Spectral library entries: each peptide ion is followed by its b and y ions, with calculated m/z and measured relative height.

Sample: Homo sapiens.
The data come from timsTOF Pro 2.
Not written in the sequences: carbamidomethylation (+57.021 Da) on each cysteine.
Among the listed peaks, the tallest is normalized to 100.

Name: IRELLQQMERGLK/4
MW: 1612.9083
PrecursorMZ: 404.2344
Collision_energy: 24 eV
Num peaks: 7
399.235 100 b3
473.319 47 y4
512.319 60 b4
625.403 47 b5
733.403 54 y6
753.462 57 b6
861.461 47 y7

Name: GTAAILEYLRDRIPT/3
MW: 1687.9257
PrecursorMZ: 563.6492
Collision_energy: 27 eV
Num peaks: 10
301.151 34 b4
486.303 27 y4
517.293 24 y8 2+
581.814 100 y9 2+
638.356 84 y10 2+
694.898 64 y11 2+
730.417 33 y12 2+
736.915 16 b13 2+
765.936 41 y13 2+
785.441 11 b14 2+

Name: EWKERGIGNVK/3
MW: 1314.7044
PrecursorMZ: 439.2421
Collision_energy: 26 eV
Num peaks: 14
246.181 49 y2
372.230 64 y7 2+
417.246 67 y4
436.751 76 y8 2+
500.799 100 y9 2+
530.330 11 y5
535.773 64 b9 2+
573.267 44 b4
585.307 28 b10 2+
587.351 52 y6
593.838 57 y10 2+
729.368 55 b5
872.495 23 y8
1070.538 38 b9